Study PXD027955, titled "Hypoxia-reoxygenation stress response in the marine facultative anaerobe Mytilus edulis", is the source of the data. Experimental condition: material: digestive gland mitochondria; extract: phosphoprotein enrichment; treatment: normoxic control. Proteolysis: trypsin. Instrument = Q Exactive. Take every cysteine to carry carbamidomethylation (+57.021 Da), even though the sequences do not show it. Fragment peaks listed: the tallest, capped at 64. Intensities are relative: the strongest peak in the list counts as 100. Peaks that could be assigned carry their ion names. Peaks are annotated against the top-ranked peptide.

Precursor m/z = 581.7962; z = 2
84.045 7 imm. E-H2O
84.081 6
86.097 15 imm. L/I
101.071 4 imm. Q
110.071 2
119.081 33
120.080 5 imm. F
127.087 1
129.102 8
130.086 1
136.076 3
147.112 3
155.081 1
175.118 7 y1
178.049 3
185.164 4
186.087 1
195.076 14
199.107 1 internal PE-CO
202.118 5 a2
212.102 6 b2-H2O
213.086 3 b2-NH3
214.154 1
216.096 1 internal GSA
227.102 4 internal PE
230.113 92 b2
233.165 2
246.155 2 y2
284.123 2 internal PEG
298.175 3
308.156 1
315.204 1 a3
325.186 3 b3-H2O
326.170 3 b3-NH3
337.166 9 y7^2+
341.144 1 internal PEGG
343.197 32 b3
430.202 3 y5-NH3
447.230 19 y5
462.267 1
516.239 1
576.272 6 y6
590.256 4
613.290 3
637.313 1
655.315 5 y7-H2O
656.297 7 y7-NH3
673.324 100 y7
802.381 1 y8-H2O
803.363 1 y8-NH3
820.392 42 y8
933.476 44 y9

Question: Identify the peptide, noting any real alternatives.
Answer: TQLFPEGGSAR - 0.99

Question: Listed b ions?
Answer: b2 and b3.

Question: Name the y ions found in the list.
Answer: y1, y2, y5, y6, y7, y8 and y9.

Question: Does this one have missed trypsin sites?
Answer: The peptide contains none.